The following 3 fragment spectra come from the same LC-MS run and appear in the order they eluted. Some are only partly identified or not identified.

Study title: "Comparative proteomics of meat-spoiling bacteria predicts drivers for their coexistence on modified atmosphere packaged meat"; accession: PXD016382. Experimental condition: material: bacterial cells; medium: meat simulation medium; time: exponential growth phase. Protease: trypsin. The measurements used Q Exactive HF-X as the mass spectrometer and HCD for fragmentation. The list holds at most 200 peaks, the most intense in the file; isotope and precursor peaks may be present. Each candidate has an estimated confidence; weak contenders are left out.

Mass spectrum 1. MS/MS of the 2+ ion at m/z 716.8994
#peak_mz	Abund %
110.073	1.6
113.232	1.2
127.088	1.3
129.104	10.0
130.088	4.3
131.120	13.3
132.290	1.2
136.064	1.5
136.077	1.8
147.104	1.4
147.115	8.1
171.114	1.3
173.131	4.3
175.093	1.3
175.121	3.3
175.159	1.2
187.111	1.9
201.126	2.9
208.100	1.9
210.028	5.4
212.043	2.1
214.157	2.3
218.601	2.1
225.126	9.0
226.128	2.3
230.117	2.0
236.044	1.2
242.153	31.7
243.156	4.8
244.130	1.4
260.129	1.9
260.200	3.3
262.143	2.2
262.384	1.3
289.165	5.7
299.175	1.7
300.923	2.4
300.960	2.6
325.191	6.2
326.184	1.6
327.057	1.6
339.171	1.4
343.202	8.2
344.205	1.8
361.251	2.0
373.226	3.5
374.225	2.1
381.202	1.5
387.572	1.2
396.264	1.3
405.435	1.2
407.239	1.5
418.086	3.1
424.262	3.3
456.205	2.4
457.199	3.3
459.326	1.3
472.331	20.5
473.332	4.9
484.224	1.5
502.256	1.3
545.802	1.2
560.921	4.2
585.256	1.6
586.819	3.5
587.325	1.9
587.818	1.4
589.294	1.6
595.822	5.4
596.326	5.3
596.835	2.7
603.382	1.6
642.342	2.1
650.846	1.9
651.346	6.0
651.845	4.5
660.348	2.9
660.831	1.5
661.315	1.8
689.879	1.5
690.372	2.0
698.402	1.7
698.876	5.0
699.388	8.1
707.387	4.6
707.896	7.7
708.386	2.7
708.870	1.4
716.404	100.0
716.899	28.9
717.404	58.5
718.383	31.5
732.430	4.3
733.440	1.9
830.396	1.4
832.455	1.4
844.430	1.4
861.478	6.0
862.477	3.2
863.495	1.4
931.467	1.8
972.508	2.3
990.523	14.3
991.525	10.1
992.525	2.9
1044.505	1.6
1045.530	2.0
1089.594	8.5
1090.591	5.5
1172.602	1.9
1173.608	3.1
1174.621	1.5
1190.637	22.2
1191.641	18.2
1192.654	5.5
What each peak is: b2 (242.153); y10 (1190.637); y10 iso1 (1191.641); y8 (990.523); y8 iso1 (991.525); y1-H2O (129.104); b2-NH3 (225.126); y9 (1089.594); b3 (343.202); y1 (147.115); b3-H2O (325.191); y7 (861.478); y11-NH3^2+ (651.346); y10 iso2 (1192.654); y9 iso1 (1090.591); y10^2+ (595.822); y10^2+ iso1 (596.326); b2 iso1 (243.156); precursor-H2O^2+ (707.387); y11-NH3^2+ iso1 (651.845); y1-NH3 (130.088); int. TV-CO (173.131); y6 (732.430); y10-H2O^2+ (586.819); b4-H2O (424.262); y2 (260.200); y7 iso1 (862.477); y10-NH3 (1173.608); y8 iso2 (992.525); int. TV (201.126); a2 (214.157); b2-NH3 iso1 (226.128); y8-H2O (972.508); y3 (361.251); int. QT (230.117); y11-H2O^2+ (650.846); y10-H2O^2+ iso1 (587.325); y6 iso1 (733.440); b10 (1172.602); b3 iso1 (344.205); y10-NH3 iso1 (1174.621)
Sequences that fit:
- LQTVEEENKTLK as its M+1 isotope: near certain, 99%
Modified residues: none; Calculated mass: 1430.7617 Da; Backbone bonds with an ion: 8 of 11; Neutral mass: 1431.784 Da (M+1 peak)

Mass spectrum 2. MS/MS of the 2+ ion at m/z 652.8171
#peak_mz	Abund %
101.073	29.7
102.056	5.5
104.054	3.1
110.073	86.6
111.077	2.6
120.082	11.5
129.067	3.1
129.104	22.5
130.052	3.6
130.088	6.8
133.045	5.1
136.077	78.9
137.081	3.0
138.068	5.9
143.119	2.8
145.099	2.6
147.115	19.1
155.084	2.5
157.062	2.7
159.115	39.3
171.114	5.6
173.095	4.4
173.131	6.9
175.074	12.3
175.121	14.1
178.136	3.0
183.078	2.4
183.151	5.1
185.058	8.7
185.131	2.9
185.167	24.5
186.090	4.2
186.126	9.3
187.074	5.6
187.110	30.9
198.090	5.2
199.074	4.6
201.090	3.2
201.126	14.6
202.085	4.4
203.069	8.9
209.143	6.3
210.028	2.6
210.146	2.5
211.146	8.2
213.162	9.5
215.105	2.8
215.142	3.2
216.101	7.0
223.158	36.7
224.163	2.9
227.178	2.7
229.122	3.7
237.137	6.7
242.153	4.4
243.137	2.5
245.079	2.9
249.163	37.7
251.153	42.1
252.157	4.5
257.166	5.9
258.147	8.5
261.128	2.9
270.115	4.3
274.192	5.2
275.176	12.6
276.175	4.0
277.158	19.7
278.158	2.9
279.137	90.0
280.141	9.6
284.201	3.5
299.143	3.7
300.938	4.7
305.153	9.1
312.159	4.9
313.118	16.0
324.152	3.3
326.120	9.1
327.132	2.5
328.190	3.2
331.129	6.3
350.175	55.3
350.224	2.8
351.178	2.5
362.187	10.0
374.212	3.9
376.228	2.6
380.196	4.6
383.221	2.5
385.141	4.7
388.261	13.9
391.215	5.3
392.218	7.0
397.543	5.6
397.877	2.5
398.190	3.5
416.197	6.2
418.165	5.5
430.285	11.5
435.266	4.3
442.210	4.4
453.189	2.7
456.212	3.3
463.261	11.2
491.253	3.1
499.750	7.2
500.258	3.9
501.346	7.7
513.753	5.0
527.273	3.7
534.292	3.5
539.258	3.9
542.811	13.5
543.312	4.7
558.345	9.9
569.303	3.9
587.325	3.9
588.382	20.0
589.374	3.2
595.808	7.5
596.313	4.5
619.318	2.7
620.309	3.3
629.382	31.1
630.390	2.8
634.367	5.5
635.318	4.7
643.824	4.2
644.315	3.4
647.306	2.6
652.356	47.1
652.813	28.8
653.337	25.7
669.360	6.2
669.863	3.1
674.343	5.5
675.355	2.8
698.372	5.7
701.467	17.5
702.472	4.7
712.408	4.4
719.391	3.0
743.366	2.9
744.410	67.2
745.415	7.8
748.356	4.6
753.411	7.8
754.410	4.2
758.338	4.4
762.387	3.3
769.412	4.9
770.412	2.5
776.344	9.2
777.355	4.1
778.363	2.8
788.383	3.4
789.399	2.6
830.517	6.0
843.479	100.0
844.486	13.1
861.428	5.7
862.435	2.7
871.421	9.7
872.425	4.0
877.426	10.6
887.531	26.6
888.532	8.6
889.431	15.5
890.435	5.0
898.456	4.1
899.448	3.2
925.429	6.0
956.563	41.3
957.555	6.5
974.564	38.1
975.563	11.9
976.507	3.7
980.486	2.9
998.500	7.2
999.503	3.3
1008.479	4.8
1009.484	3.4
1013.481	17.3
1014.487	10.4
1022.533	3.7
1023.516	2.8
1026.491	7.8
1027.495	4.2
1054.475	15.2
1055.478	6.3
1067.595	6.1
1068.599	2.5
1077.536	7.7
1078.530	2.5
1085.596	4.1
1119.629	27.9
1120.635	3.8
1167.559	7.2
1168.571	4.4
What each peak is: y2 (279.137); immonium H (110.073); immonium Y (136.077); b2 (251.153); a2 (223.158); precursor^2+ (652.813); b7 (889.431); y8 (1054.475); immonium F (120.082); b3-H2O (362.187); b7-H2O (871.421); y2 iso1 (280.141); b8 (1026.491); a8 (998.500); y9 (1167.559); y8 iso1 (1055.478); y3 (416.197); y7 (925.429); immonium E (102.056); b5 (674.343); b7 iso1 (890.435); b8^2+ (513.753); b8-H2O (1008.479); b3 (380.196); b2 iso1 (252.157); y9 iso1 (1168.571); b8 iso1 (1027.495); b7-H2O iso1 (872.425); b4 (527.273); y3-H2O (398.190); b6 (788.383); b8-H2O iso1 (1009.484); a8 iso1 (999.503); immonium Y iso1 (137.081); y2-H2O (261.128); a2 iso1 (224.163); immonium H iso1 (111.077)
Sequences that fit:
- HLEFFNTHPY: near certain, 99%
Modified residues: none; Calculated mass: 1303.5986 Da; Backbone bonds with an ion: 8 of 9; Neutral mass: 1303.620 Da

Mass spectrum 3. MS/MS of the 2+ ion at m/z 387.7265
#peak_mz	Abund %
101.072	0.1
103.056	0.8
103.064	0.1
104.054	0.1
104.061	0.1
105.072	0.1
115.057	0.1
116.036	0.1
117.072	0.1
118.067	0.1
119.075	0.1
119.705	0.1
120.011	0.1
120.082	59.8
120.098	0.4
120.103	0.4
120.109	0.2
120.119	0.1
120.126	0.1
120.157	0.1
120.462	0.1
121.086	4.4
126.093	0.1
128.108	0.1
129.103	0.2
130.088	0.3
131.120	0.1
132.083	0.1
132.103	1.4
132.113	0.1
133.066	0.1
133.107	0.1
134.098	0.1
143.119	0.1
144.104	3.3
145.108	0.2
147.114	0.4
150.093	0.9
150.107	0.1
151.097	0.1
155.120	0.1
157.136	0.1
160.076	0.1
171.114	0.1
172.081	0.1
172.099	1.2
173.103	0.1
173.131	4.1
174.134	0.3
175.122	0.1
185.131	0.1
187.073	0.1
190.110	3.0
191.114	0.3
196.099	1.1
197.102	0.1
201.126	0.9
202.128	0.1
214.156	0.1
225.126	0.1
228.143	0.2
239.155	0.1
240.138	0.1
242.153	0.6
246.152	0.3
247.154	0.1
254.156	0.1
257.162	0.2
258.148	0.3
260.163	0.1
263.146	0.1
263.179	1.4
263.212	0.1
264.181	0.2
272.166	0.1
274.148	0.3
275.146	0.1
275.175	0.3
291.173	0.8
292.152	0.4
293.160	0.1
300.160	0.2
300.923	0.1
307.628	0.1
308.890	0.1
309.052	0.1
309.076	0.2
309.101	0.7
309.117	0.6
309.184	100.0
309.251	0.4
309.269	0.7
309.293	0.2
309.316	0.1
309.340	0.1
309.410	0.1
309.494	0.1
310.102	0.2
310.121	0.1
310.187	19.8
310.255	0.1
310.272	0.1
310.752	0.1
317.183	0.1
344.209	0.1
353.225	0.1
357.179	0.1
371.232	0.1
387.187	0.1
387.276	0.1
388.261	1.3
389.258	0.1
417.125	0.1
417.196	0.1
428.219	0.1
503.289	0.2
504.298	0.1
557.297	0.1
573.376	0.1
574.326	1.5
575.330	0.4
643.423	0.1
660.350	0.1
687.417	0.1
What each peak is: a2 (173.131); y5 (574.326); b2 (201.126); y1 (147.114); y5 iso1 (575.330); y2 (275.175); a2 iso1 (174.134); y1-NH3 (130.088); y2-NH3 (258.148); y4 (503.289); y1-H2O (129.103); y2-H2O (257.162); b3 (272.166); immonium Q (101.072); b2 iso1 (202.128); y6 (687.417); y3-NH3 (371.232); y6^2+ (344.209); y5-NH3 (557.297)
Sequences that fit:
- SLADLQK: toss-up, 50%
Neutral mass: 773.438 Da